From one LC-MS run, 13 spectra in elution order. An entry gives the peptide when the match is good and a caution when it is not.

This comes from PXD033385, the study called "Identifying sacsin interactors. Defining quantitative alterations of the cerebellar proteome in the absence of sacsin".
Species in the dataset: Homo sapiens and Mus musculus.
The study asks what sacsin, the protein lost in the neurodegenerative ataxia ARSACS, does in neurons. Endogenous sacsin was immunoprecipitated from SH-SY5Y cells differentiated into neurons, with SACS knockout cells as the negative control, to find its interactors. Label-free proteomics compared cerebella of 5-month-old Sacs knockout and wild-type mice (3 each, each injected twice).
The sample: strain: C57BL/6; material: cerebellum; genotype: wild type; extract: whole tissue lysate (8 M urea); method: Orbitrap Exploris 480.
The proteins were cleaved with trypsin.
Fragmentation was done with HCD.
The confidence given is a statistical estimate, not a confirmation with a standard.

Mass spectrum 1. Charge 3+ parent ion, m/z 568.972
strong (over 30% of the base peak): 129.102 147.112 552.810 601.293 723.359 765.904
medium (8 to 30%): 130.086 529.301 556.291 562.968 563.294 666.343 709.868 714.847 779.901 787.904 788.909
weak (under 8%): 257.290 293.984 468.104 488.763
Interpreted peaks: 147.11 -> y1; 723.36 -> y6; 488.76 -> y8^2; 552.81 -> y9^2; 601.29 -> b5; 556.29 -> b9^2; 666.34 -> b11^2; 779.90 -> b13^2; 129.10 -> y1-H2O; 130.09 -> y1-NH3; 787.90 -> y13-NH3^2; 714.85 -> b12-NH3^2; 562.97 -> parent-H2O^3; 563.29 -> parent-NH3^3
Likeliest peptide: ISERDKRPEGYNLK
Posterior probability: 90%
Lower-ranked matches: none found
Monoisotopic mass: 1703.8955 Da
Neutral mass: 1703.894 Da

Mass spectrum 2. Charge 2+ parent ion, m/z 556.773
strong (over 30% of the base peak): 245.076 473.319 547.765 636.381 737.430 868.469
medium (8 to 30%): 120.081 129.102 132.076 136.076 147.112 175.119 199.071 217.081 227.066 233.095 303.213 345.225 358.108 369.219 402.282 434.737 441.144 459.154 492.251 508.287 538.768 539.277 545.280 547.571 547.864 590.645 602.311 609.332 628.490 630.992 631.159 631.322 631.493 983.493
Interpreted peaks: 147.11 -> y1; 303.21 -> y2; 402.28 -> y3; 473.32 -> y4; 636.38 -> y5; 737.43 -> y6; 369.22 -> y6^2; 868.47 -> y7; 434.74 -> y7^2; 983.49 -> y8; 492.25 -> y8^2; 245.08 -> b2; 129.10 -> y1-H2O; 227.07 -> b2-H2O; 358.11 -> b3-H2O; 459.15 -> b4-H2O; 217.08 -> a2; 547.77 -> parent-H2O^2; 233.10 -> internal MT; 136.08 -> Y immonium
Likeliest peptide: EDMTYAVRK
Posterior probability: 99%
Lower-ranked matches: none found
Monoisotopic mass: 1111.5332 Da
Neutral mass: 1111.531 Da

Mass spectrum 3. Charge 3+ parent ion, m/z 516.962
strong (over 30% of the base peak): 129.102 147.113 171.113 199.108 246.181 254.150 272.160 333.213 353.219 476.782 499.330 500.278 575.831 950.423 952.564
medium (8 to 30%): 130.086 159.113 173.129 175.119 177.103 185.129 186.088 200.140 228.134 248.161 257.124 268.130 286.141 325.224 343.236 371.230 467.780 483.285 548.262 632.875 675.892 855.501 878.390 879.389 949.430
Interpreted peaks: 147.11 -> y1; 855.50 -> y7; 952.56 -> y8; 476.78 -> y8^2; 575.83 -> y10^2; 675.89 -> y12^2; 199.11 -> b2; 286.14 -> b3; 129.10 -> y1-H2O; 130.09 -> y1-NH3; 483.29 -> y4-H2O; 467.78 -> y8-H2O^2; 268.13 -> b3-H2O; 171.11 -> a2
Likeliest peptide: TPSLPTPPTREPKK
Posterior probability: 90%
Lower-ranked matches: none found
Monoisotopic mass: 1547.8671 Da
Neutral mass: 1547.864 Da

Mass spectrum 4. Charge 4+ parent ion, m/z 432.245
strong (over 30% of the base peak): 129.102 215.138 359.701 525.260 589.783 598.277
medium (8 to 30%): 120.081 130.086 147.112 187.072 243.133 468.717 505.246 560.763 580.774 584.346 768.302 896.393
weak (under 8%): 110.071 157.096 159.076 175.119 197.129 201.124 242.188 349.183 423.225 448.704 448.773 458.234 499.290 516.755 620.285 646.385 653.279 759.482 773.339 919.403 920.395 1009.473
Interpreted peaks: 147.11 -> y1; 646.39 -> y5; 759.48 -> y6; 448.77 -> y7^2; 499.29 -> y8^2; 584.35 -> y10^2; 458.23 -> b4; 129.10 -> y1-H2O; 130.09 -> y1-NH3; 110.07 -> H immonium
Likeliest peptide: ERTATGLTHIIETRK
Posterior probability: 90%
Lower-ranked matches: none found
Monoisotopic mass: 1724.9533 Da
Neutral mass: 1724.951 Da
Apparently also in the isolation window: VGELKDDDFEK (3+, m/z 432.21): 157.10 -> b2; 423.23 -> y3; 653.28 -> y5; 768.30 -> y6; 896.39 -> y7

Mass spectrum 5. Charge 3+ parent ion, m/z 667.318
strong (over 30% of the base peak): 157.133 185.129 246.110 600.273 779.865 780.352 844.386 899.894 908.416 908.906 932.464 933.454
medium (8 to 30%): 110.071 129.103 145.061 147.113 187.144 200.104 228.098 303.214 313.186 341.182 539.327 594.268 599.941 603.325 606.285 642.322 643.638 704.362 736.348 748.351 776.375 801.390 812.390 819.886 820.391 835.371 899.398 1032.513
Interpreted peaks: 776.38 -> y7; 736.35 -> y12^2; 779.87 -> y13^2; 844.39 -> y14^2; 908.42 -> y15^2; 643.64 -> y16^3; 185.13 -> b2; 313.19 -> b3; 835.37 -> b14^2; 899.89 -> y15-NH3^2; 157.13 -> a2; 110.07 -> H immonium
Likeliest peptide: ALQESSHREWGQEMVGR
Posterior probability: 90%
Lower-ranked matches: none found
Monoisotopic mass: 1998.9330 Da
Species: Mus musculus
Neutral mass: 1998.932 Da

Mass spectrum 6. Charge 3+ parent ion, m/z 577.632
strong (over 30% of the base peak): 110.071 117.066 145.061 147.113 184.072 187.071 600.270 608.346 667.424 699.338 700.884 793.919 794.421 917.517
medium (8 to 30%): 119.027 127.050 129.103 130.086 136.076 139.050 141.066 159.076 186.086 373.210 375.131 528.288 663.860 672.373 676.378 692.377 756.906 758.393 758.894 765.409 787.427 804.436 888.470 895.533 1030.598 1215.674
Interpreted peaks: 147.11 -> y1; 373.21 -> y3; 676.38 -> y5; 804.44 -> y6; 917.52 -> y7; 1030.60 -> y8; 1215.67 -> y10; 608.35 -> y10^2; 672.37 -> y11^2; 700.88 -> y12^2; 765.41 -> y13^2; 793.92 -> y14^2; 145.06 -> b2; 129.10 -> y1-H2O; 130.09 -> y1-NH3; 663.86 -> y11-NH3^2; 692.38 -> y12-NH3^2; 756.91 -> y13-NH3^2; 127.05 -> b2-H2O; 184.07 -> b3-H2O; 117.07 -> a2; 159.08 -> internal GE-CO; 186.09 -> internal GQ; 187.07 -> internal GE; 794.42 -> y14^2 iso1
Likeliest peptide: GSGEGQGQILQRFPEK
Posterior probability: 99%
Lower-ranked matches: none found
Monoisotopic mass: 1729.8747 Da
Neutral mass: 1729.874 Da

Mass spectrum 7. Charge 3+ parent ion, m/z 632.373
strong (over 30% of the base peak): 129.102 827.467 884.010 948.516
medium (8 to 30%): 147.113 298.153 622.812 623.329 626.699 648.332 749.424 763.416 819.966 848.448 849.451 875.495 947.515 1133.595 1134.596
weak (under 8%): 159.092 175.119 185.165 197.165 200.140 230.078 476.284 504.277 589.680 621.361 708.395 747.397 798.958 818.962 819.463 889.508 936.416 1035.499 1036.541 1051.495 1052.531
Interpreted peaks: 147.11 -> y1; 749.42 -> y12^2; 798.96 -> y13^2; 827.47 -> y14^2; 884.01 -> y15^2; 589.68 -> y15^3; 129.10 -> y1-H2O; 818.96 -> y14-NH3^2; 875.50 -> y15-NH3^2; 626.70 -> parent-NH3^3; 819.46 -> y14-NH3^2 iso1; 819.97 -> y14-NH3^2 iso2
Likeliest peptide: KLGVSIREELLRPQEK
Posterior probability: 90%
Lower-ranked matches: none found
Monoisotopic mass: 1894.1000 Da
Neutral mass: 1894.097 Da
Apparently also in the isolation window: KWVTVGDTSLR (2+, m/z 631.35): 175.12 -> y1; 476.28 -> y4; 648.33 -> y6; 747.40 -> y7; 848.45 -> y8; 947.52 -> y9; 1133.60 -> y10

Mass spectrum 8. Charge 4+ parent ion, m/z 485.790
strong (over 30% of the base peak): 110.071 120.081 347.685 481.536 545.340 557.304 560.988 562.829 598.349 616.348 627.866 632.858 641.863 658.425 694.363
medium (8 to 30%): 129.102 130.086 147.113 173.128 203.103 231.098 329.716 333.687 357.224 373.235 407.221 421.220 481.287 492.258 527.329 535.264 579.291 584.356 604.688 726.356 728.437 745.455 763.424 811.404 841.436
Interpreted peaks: 545.34 -> y4; 658.43 -> y5; 329.72 -> y5^2; 527.33 -> y4-H2O; 481.29 -> parent-H2O^4; 481.54 -> parent-NH3^4
Likeliest peptide: LIETELLQLTQLELKR
Posterior probability: 60%
Lower-ranked matches: none found
Neutral mass: 1939.131 Da
Apparently also in the isolation window: SRALEHFPMLQK (3+, m/z 486.26): 147.11 -> y1; 557.30 -> b5; 616.35 -> y5; 694.36 -> b6; 841.44 -> b7

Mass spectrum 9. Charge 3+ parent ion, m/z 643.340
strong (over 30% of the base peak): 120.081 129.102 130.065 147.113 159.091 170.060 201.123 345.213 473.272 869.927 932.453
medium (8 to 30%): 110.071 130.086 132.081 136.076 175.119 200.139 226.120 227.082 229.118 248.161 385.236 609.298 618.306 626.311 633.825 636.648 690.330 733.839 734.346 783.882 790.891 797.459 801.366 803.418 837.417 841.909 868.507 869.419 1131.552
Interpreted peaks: 147.11 -> y1; 690.33 -> y6; 803.42 -> y7; 932.45 -> y8; 1131.55 -> y10; 797.46 -> b7; 868.51 -> b8; 129.10 -> y1-H2O; 130.09 -> y1-NH3
Likeliest peptide: KRENLGVAQEIDGLEEK
Posterior probability: 90%
Lower-ranked matches: none found
Monoisotopic mass: 1927.0011 Da
Species: Mus musculus
Neutral mass: 1926.998 Da

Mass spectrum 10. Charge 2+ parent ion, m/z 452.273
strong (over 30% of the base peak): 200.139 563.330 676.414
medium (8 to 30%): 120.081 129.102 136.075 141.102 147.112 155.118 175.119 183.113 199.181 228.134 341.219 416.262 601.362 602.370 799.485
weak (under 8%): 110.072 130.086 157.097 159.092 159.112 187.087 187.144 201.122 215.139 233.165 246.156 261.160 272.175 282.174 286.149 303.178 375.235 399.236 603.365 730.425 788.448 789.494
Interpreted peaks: 175.12 -> y1; 303.18 -> y2; 416.26 -> y3; 563.33 -> y4; 676.41 -> y5; 789.49 -> y6; 228.13 -> b2; 341.22 -> b3; 601.36 -> b5; 286.15 -> y2-NH3; 399.24 -> y3-NH3; 200.14 -> a2; 233.17 -> internal LF-CO; 261.16 -> internal LF; 120.08 -> F immonium
Likeliest peptide: NLLFLQR
Posterior probability: 95%
Lower-ranked matches: none found
Monoisotopic mass: 902.5338 Da
Neutral mass: 902.531 Da

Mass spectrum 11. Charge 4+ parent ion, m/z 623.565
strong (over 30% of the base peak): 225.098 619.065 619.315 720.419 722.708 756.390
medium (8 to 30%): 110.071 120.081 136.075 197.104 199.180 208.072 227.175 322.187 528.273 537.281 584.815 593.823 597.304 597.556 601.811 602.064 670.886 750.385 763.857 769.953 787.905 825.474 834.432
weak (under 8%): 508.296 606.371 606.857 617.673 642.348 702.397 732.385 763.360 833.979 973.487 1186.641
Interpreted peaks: 322.19 -> y2; 617.67 -> y15^3; 722.71 -> y18^3; 756.39 -> y19^3; 601.81 -> y20^4; 225.10 -> b2; 834.43 -> y6-NH3; 197.10 -> a2; 619.07 -> parent-H2O^4; 619.32 -> parent-NH3^4; 110.07 -> H immonium; 120.08 -> F immonium; 602.06 -> y20^4 iso1
Likeliest peptide: SHTGEEAARDIVQFVPFREFR
Posterior probability: 60%
Lower-ranked matches: none found
Neutral mass: 2490.231 Da

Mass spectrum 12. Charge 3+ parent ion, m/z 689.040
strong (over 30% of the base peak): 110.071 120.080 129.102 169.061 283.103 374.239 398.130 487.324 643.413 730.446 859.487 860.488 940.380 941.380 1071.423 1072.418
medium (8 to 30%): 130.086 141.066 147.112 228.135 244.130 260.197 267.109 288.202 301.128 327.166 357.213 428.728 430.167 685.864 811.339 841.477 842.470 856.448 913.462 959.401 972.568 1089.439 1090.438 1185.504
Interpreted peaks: 288.20 -> y2; 856.45 -> y7; 428.73 -> y7^2; 913.46 -> y8; 110.07 -> H immonium; 120.08 -> F immonium
Likeliest peptide: APLSLHIVSFSGPQDLDLR
Posterior probability: 60%
Lower-ranked matches: none found
Neutral mass: 2064.098 Da

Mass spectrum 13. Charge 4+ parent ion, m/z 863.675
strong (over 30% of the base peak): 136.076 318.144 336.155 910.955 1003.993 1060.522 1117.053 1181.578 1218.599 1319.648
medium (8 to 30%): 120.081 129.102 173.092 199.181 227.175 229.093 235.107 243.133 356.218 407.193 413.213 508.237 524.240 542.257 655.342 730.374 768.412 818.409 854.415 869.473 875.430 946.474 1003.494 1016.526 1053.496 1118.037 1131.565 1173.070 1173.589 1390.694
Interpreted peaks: 730.37 -> y7; 1053.50 -> b18^2; 1131.57 -> b20^2; 129.10 -> y1-H2O; 173.09 -> y3-NH3^2; 1173.59 -> y11-NH3; 655.34 -> b12-NH3^2; 120.08 -> F immonium; 136.08 -> Y immonium
Likeliest peptide: SAIRDNNPVVM(ox)LENELMYGVAFELPAEAQSK
Posterior probability: 45%
Lower-ranked matches: SAIRDNNPVVMLENELM(ox)YGVAFELPAEAQSK (15%)
Neutral mass: 3450.671 Da